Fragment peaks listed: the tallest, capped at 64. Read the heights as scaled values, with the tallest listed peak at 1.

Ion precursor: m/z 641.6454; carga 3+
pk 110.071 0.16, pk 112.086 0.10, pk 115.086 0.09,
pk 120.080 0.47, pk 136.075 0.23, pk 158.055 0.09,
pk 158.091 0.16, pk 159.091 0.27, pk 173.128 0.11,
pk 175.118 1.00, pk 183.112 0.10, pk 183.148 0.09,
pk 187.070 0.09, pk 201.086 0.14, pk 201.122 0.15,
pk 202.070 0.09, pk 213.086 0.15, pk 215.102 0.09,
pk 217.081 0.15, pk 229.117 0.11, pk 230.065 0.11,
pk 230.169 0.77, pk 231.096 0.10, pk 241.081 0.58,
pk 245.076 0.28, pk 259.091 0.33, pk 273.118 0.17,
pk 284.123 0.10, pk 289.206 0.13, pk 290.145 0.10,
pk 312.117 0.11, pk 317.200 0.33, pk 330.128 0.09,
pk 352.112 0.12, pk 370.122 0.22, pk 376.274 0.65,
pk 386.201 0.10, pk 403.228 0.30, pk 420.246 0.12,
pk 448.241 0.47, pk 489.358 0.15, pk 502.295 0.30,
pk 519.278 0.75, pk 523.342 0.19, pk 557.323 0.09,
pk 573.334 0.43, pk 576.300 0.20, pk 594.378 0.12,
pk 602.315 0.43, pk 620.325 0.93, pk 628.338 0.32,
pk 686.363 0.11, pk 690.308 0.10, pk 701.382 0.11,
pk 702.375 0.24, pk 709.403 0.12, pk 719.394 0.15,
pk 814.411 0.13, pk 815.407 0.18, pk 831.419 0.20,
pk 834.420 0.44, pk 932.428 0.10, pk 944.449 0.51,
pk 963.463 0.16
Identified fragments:
- y1 +R, 175.118
- y2 +D, 290.145
- y3 +L, 403.228
- y4 +V, 502.295
- y5 +A, 573.334
- y6 +Q(+0.98), 702.375
- y7 +E, 831.419
- b1 +(+229.16)-S, 317.200
- b2 +M, 448.241
- b3 +A, 519.278
- b4 +T, 620.325
- b5 +V, 719.394
- b6 +D, 834.420
- b7 +E, 963.463
- y1-NH3, 158.091
- y2-NH3, 273.118
- y3-NH3, 386.201
- b4-H2O, 602.315
- b5-H2O, 701.382
- a1, 289.206
- a2, 420.246
- int TV-CO, 173.128
- int TV-H2O, 183.112
- int Q(+0.98)A, 201.086
- int TV, 201.122
- int VD, 215.102
- int DE-CO, 217.081
- int LD, 229.117
- int EE-CO, 231.096
- int EE-H2O, 241.081
- int DE, 245.076
- int EE, 259.091
- int EQ(+0.98)A-H2O, 312.117
- int EQ(+0.98)A, 330.128
- imm(R-NH3), 112.086
- intact tag, 230.169
Candidate: (+229.16)-SMATVDEEEQ(+0.98)AVLDR
Confidence: almost certain
Modifications: a TMT 6/10/11-plex tag on the N-terminus and deamidation on Q10 | Explained intensity: 66% | Cleavages seen: 14 of 14 | Taxon: Homo sapiens | Neutral mass: 1921.914 Da | Residues whose order the peaks leave open: none

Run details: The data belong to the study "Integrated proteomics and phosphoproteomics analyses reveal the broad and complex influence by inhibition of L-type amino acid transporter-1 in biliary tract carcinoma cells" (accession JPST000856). Species of origin: Homo sapiens. Sample details: strain: HuCCT1; material: biliary tract cancer cells; extract: whole proteome. Protein digestion was performed with trypsin. Instrument for these spectra: Q Exactive.